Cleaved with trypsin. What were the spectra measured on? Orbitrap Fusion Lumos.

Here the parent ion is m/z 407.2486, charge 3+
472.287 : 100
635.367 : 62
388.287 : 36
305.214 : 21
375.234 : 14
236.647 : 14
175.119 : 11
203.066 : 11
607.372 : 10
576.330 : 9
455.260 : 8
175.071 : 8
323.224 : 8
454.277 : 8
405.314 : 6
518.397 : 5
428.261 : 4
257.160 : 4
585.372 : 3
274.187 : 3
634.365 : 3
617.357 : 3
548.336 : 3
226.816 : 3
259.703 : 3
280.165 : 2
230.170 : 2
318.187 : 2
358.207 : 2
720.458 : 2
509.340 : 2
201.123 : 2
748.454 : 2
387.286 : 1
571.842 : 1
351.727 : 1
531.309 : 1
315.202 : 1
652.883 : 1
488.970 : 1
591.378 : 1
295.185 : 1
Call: SDK(tmtpro)IPTVR
Match probability: 0.99
Share of listed intensity explained: 76%
Backbone bonds with an ion: 6 of 7
Source protein: Small ribosomal subunit protein uS8 (rpsH, Q6MJ26)
Location: 88-95
Protein's organism: Bdellovibrio bacteriovorus
Observed mass: 1218.724 Da
Residues the ladder does not order: S1-D2
Fragment matches: 175.071 [a_2+], 175.119 [y_1+], 201.123 [TV internal], 203.066 [b_2+], 236.647 [y_4++], 257.160 [y_2-NH3+], 274.187 [y_2+], 305.214 [tag ion], 318.187 [b_3++], 358.207 [y_3-NH3+], 375.234 [y_3+], 454.277 [y_4-H2O+], 455.260 [y_4-NH3+], 472.287 [y_4+], 509.340 [y_6++], 548.336 [DK(tmtpro) internal], 585.372 [y_5+], 607.372 [a_3+], 617.357 [b_3-H2O+], 635.367 [b_3+], 720.458 [a_4+], 748.454 [b_4+]